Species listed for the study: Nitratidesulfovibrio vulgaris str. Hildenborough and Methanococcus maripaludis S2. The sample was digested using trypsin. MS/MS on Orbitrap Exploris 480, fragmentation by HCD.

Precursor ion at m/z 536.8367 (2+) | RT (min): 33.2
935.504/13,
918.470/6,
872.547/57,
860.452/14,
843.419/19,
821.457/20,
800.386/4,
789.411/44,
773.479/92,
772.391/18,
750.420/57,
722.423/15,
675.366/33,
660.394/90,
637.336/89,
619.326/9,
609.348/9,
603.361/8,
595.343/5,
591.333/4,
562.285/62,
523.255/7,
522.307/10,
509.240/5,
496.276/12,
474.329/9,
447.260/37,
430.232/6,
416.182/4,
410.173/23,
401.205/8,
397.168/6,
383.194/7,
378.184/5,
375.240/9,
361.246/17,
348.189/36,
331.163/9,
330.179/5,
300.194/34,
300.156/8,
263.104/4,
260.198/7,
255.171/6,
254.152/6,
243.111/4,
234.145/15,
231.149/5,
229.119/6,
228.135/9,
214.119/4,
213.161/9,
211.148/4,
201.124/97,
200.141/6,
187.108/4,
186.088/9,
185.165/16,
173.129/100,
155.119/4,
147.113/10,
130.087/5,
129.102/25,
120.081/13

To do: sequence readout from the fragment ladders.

Neutral mass 1071.659 Da (precursor m/z 536.8367, 2+).

y ladder (C-terminus first), start = water + proton (19.018):
y1 147.113: +128.095 = K
y2 260.198: +113.085 = L/I
y3 361.246: +101.048 = T
y4 474.329: +113.083 = L/I
y? 660.394: +186.065 = possibly W, or A + D, or E + G
y? 773.479: +113.085 = L/I
y? 872.547: +99.068 = V
Last y -> MH+ (whole peptide): 200.12 = possibly L/I + S, or T + V

From the N-terminus, the b series, with one proton (1.007) as its origin:
b2 201.124: +200.117 = possibly L/I + S, or T + V
b3 300.194: +99.070 = V

That gives {200.117}VL{186.065}LTLK; these steps do not settle the rest. L stands for leucine or isoleucine, which have the same mass.

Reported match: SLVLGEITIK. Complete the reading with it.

- SL: calculated 200.116, observed 200.117
- GE: calculated 186.064, observed 186.065
Calculated mass 1071.654 Da; observed 1071.659 Da.

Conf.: 99%
Labelled peaks:
ion	m/z
y1	147.113
y2	260.198
y3	361.246
y4	474.329
y6	660.394
y7	773.479
y8	872.547
b2	201.124
b3	300.194
y1-H2O	129.102
y1-NH3	130.087
a2	173.129
int. LV-CO	185.165
int. LV	213.161
int. LGE	300.156
int. GEIT	401.205